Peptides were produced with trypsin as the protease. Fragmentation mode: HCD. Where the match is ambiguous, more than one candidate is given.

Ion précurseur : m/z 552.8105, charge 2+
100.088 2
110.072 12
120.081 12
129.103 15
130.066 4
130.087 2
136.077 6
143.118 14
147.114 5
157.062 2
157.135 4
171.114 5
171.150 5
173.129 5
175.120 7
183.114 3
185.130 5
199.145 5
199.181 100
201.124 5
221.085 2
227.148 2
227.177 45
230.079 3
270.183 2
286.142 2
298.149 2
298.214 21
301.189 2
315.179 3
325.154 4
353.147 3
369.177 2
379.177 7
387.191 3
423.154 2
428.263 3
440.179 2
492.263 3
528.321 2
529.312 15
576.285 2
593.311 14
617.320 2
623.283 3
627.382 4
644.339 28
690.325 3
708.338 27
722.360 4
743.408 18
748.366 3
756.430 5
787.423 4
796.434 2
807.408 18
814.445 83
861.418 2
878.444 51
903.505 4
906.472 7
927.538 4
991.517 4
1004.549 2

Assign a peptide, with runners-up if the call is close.
LIAVDTIGM(ox)R
Probability correct: 99%

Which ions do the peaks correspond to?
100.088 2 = none
110.072 12 = none
120.081 12 = none
129.103 15 = none
130.066 4 = none
130.087 2 = none
136.077 6 = none
143.118 14 = int(AV-CO)
147.114 5 = none
157.062 2 = none
157.135 4 = int(IA-CO)
171.114 5 = int(AV)
171.150 5 = none
173.129 5 = none
175.120 7 = y1
183.114 3 = none
185.130 5 = int(IA)
199.145 5 = none
199.181 100 = a2
201.124 5 = none
221.085 2 = none
227.148 2 = none
227.177 45 = b2
230.079 3 = none
270.183 2 = none
286.142 2 = int(AVD)
298.149 2 = none
298.214 21 = b3
301.189 2 = none
315.179 3 = y3-CH4SO
325.154 4 = none
353.147 3 = none
369.177 2 = none
379.177 7 = y3
387.191 3 = int(AVDT)
423.154 2 = none
428.263 3 = y4-CH4SO
440.179 2 = none
492.263 3 = y4
528.321 2 = none
529.312 15 = y5-CH4SO
576.285 2 = y5-NH3
593.311 14 = y5
617.320 2 = none
623.283 3 = none
627.382 4 = none
644.339 28 = y6-CH4SO
690.325 3 = y6-H2O
708.338 27 = y6
722.360 4 = none
743.408 18 = y7-CH4SO
748.366 3 = none
756.430 5 = none
787.423 4 = none
796.434 2 = none
807.408 18 = y7
814.445 83 = y8-CH4SO
861.418 2 = y8-NH3
878.444 51 = y8
903.505 4 = none
906.472 7 = none
927.538 4 = none
991.517 4 = none
1004.549 2 = none

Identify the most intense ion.
At m/z 199.181 the ion is a2, which denotes the first 2 residues (LI), charge 1+, minus CO.

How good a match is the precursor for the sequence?
+5.0 ppm, based on a calculated m/z of 552.8077.

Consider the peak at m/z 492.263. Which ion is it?
mz=492.263; ion=y4; description=the last 4 residues (IGMR), charge 1+